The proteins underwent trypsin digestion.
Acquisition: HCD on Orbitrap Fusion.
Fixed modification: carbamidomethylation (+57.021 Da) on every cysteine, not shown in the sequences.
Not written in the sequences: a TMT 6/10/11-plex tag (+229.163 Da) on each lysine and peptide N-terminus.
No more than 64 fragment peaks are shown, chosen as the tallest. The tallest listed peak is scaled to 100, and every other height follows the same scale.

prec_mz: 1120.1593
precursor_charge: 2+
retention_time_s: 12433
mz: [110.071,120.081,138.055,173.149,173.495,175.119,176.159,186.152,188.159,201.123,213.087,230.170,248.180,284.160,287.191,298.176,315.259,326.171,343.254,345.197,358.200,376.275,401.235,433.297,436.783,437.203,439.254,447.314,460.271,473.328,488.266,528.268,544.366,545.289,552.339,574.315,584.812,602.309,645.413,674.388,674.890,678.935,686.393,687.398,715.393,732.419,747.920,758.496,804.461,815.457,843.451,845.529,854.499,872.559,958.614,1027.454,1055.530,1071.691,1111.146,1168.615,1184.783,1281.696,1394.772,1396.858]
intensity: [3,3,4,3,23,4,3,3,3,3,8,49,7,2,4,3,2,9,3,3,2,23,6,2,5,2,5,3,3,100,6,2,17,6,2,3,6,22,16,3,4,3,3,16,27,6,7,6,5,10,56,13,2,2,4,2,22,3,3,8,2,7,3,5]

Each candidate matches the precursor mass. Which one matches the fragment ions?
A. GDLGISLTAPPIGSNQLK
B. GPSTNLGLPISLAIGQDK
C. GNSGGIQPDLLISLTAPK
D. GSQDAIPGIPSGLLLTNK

It's C: GNSGGIQPDLLISLTAPK.

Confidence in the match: secure, 99%
Explained peaks: internal IS (201.123); internal PD (213.087); intact tag (230.170); b1 (287.191); internal PDL (326.171); y1 (376.275); b2 (401.235); internal PDLL (439.254); a3 (460.271); y2 (473.328); b3 (488.266); y3 (544.366); b4 (545.289); internal PDLLI (552.339); a5 (574.315); b5 (602.309); y4 (645.413); a6 (687.398); b6 (715.393); y5 (758.496); a7 (815.457); b7 (843.451); y6 (845.529); y7 (958.614); b9 (1055.530); y8 (1071.691); p-H2O++ (1111.146); b10 (1168.615); y9 (1184.783); b11 (1281.696); b12 (1394.772); y11 (1396.858)